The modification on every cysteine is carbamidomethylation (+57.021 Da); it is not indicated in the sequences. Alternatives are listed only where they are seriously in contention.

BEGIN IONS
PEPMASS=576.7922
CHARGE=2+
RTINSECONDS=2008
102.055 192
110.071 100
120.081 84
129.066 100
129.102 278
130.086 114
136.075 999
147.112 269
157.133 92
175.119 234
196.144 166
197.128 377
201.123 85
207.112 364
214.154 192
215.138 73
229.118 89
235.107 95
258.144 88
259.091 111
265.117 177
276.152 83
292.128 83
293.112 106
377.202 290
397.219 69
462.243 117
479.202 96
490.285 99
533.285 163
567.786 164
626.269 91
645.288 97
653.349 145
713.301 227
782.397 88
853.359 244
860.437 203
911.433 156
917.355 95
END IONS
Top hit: QIEEYITEK 0.99
Mass error: -1.0 ppm | Bond coverage: 7 of 8 | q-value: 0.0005 | Measured neutral mass: 1151.570 Da
Identified fragments: 102.055 (immonium E), 129.102 (y1-H2O), 130.086 (y1-NH3), 136.075 (immonium Y), 147.112 (y1), 197.128 (internal IT-H2O), 214.154 (a2), 215.138 (internal IT), 258.144 (y2-H2O), 259.091 (internal EE), 265.117 (internal EY-CO), 276.152 (y2), 293.112 (internal EY), 377.202 (y3), 490.285 (y4), 567.786 (prec-H2O 2+), 645.288 (b5-H2O), 653.349 (y5), 782.397 (y6), 911.433 (y7)

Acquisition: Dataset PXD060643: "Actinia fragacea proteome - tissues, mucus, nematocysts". The sample under study is from Actinia fragacea. Sample conditions: material: nematocysts; extract: SDT buffer protein extract, trypsin digest. Digested with trypsin. Spectra from Q Exactive HF.